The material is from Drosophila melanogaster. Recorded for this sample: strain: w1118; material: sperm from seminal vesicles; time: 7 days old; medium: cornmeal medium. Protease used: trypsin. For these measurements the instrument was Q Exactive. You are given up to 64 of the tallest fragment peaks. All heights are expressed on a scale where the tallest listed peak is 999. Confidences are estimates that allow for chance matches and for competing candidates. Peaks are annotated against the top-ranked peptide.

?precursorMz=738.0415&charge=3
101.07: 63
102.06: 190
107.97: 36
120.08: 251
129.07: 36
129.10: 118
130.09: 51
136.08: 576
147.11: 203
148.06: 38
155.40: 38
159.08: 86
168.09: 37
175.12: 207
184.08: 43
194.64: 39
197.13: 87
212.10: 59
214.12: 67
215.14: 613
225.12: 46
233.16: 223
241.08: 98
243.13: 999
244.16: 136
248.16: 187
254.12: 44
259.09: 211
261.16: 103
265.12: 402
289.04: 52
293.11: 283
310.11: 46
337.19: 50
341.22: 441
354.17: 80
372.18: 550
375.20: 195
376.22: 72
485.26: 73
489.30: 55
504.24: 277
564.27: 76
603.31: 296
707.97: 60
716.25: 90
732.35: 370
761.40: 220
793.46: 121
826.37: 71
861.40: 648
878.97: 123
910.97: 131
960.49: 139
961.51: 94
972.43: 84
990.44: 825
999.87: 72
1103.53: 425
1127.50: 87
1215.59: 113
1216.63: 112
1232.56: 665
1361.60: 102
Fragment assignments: 147.11 -> y1, 248.16 -> y2, 376.22 -> y3, 489.30 -> y4, 564.27 -> y10 2+, 910.97 -> y17 2+, 960.49 -> y18 2+, 293.11 -> b2, 129.10 -> y1-H2O, 130.09 -> y1-NH3, 878.97 -> y17-CH4SO 2+, 265.12 -> a2, 101.07 -> immonium Q, 102.06 -> immonium E, 136.08 -> immonium Y
Best candidate: YEVNAVRPGVPSYSM(ox)GLQTK
Estimated confidence: 90%
Not ruled out: none close
Modified residues: oxidation on M15; Chemical formula: C97H154N26O31S; Monoisotopic mass: 2211.0994 Da; Precursor mass error: +1.5 ppm; Bonds covered: 7 of 19; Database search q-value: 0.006; Protein: AT18965p (bs30h03.y1, Q9VCJ6); Protein positions: 128-147; Species: Drosophila melanogaster; Precursor neutral mass: 2211.103 Da
Another precursor seems to contribute: IEELEEEVEAER (2+), giving 175.12 -> y1, 243.13 -> b2, 372.18 -> b3, 375.20 -> y3, 485.26 -> b4, 504.24 -> y4, 603.31 -> y5, 732.35 -> y6, 861.40 -> y7, 990.44 -> y8, 1232.56 -> y10, 1361.60 -> y11